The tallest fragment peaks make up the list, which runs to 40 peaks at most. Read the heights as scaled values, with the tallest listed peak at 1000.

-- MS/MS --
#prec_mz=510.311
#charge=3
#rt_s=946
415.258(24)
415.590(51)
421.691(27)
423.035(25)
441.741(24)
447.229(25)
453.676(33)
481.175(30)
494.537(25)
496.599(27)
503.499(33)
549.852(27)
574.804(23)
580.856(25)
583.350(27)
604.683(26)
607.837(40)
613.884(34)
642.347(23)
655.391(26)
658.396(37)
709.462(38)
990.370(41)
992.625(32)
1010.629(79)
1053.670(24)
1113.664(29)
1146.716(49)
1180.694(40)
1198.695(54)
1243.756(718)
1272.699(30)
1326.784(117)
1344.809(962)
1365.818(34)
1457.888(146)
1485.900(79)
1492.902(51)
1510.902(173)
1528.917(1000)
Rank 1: AITPKRLLTSITSK (likely, 80%)
Precursor neutral mass: 1527.911 Da
Annotation: 1146.72 (y10); 1243.76 (y11); 415.26 (y11+++); 1344.81 (y12); 1457.89 (y13); 613.88 (y11-NH3++); 1326.78 (y12-H2O); 1365.82 (b13-NH3); 709.46 (internal PKRLLT)

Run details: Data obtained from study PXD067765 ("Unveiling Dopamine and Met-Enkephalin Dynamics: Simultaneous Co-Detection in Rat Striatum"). Species sampled: Rattus norvegicus. Sample details: material: striatal slice releasate; extract: C18 microbead capture. No protease digestion was performed before the peptides were measured. MS instrument: timsTOF Pro 2.